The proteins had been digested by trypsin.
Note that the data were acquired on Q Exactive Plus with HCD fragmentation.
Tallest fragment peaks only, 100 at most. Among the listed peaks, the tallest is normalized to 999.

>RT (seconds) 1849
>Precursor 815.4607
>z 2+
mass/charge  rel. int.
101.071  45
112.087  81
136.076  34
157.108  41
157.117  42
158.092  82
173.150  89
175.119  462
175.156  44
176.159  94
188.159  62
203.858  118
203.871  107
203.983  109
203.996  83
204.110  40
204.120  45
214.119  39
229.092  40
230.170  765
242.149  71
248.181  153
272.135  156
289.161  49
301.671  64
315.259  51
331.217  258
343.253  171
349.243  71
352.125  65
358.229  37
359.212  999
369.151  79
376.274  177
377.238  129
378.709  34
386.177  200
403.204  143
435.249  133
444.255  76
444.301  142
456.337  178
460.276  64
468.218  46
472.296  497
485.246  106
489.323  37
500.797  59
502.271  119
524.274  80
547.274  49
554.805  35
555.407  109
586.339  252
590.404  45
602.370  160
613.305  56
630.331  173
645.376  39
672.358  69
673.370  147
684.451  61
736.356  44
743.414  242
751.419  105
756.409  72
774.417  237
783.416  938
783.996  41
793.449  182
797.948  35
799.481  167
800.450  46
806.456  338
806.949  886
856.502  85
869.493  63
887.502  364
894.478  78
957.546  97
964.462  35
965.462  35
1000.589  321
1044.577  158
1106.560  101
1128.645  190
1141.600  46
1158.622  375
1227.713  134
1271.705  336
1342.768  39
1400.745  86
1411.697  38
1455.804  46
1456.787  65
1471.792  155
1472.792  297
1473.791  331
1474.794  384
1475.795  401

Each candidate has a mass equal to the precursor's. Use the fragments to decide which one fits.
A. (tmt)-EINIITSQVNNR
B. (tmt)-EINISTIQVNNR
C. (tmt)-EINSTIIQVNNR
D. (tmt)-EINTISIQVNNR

Best fit: C

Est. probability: 99%
Explained peaks:
- 175.119: y1+
- 289.161: y2+
- 403.204: y3+
- 502.271: y4+
- 630.331: y5+
- 743.414: y6+
- 856.502: y7+
- 957.546: y8+
- 1044.577: y9+
- 1158.622: y10+
- 1271.705: y11+
- 359.212: b1+
- 472.296: b2+
- 586.339: b3+
- 673.370: b4+
- 774.417: b5+
- 887.502: b6+
- 1000.589: b7+
- 1128.645: b8+
- 1227.713: b9+
- 1455.804: b11+
- 157.108: y1-H2O+
- 158.092: y1-NH3+
- 272.135: y2-NH3+
- 386.177: y3-NH3+
- 485.246: y4-NH3+
- 613.305: y5-NH3+
- 1141.600: y10-NH3+
- 756.409: b5-H2O+
- 869.493: b6-H2O+
- 331.217: a1+
- 444.301: a2+
- 645.376: a4+
- 806.456: precursor-H2O++
- 806.949: precursor-NH3++
- 214.119: int(VN)
- 229.092: int(NN)
- 242.149: int(IQ)
- 101.071: imm. Q
- 112.087: imm. R-NH3
- 230.170: cleaved tag